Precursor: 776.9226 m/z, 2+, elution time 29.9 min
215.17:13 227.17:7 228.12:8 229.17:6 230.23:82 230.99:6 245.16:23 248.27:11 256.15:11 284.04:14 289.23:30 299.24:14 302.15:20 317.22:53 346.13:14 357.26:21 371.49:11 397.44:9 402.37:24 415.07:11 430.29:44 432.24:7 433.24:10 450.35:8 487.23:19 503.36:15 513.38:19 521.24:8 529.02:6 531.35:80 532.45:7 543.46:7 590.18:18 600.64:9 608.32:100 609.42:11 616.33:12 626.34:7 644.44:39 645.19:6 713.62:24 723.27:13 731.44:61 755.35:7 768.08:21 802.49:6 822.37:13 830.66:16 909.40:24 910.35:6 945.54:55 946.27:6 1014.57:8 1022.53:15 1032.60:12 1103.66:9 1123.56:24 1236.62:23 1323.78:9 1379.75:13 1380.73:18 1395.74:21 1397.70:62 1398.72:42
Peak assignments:
| m/z | ion |
|---|---|
| 450.35 | y(4)+ |
| 521.24 | y(5)+ |
| 608.32 | y(6)+ |
| 723.27 | y(7)+ |
| 822.37 | y(8)+ |
| 909.40 | y(9)+ |
| 1022.53 | y(10)+ |
| 1123.56 | y(11)+ |
| 1236.62 | y(12)+ |
| 317.22 | b(1)+ |
| 430.29 | b(2)+ |
| 531.35 | b(3)+ |
| 644.44 | b(4)+ |
| 731.44 | b(5)+ |
| 830.66 | b(6)+ |
| 945.54 | b(7)+ |
| 1032.60 | b(8)+ |
| 1103.66 | b(9)+ |
| 245.16 | y(2)-NH3+ |
| 346.13 | y(3)-NH3+ |
| 432.24 | y(4)-H2O+ |
| 433.24 | y(4)-NH3+ |
| 513.38 | b(3)-H2O+ |
| 626.34 | b(4)-H2O+ |
| 1014.57 | b(8)-H2O+ |
| 289.23 | a(1)+ |
| 402.37 | a(2)+ |
| 503.36 | a(3)+ |
| 616.33 | a(4)+ |
| 802.49 | a(6)+ |
| 768.08 | precursor-H2O++ |
| 532.45 | b(3)+ M+1 |
| 609.42 | y(6)+ M+1 |
| 910.35 | y(9)+ M+1 |
Peptide matches:
* (+229.16)-SLTISVDSASTSR (99%)
PTMs: a TMT 6/10/11-plex tag on the N-terminus | Error: -0.0 ppm | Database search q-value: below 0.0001 | Source protein: Unconventional myosin-VIIb (Myo7b, Q99MZ6) | Observed mass: 1551.831 Da

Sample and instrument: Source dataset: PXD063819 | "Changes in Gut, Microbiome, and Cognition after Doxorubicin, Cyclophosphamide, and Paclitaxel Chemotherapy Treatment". The sample was obtained from Mus musculus. The digest was prepared with trypsin. The spectra were recorded on Orbitrap Eclipse. Fragment masses are of low resolution, good to about 0.5 m/z.